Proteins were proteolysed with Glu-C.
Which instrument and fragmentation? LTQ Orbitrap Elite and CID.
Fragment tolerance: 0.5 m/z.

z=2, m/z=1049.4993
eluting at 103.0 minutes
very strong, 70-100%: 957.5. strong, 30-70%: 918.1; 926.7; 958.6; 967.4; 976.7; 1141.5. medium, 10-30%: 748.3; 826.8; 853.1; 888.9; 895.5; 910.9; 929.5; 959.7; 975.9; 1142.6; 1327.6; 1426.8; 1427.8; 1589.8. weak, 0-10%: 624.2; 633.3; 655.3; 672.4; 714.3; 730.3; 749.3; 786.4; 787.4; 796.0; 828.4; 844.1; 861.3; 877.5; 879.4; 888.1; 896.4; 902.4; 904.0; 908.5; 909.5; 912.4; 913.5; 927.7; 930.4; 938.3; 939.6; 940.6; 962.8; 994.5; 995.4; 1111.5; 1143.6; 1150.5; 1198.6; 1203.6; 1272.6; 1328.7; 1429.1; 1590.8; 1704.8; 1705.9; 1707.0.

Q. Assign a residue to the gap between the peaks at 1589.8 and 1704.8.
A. Between the peaks lies a gap of 115.0, matching aspartate (D), for which the residue mass is 115.0.

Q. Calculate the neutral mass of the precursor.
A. 2096.984 Da, which is the difference m/z − 1.00728 multiplied by 2.

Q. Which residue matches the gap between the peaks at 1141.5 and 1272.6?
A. With a residue mass of 131.0, methionine (M) matches the gap of 131.1.

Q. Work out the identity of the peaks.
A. 672.4 [y5] | 853.1 [b17++] | 926.7 [b18++] | 929.5 [a10] | 957.5 [b10] | 958.6 [b10 iso1] | 975.9 [b19++] | 1111.5 [b12] | 1141.5 [y10] | 1142.6 [y10 iso1] | 1198.6 [b13] | 1272.6 [y11] | 1327.6 [b14] | 1328.7 [b14 iso1] | 1426.8 [b15] | 1427.8 [b15 iso1] | 1589.8 [b16] | 1590.8 [b16 iso1] | 1704.8 [b17] | 1705.9 [b17 iso1]

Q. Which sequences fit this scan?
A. RLGLTGGGNMPGSEVYDFVE 99%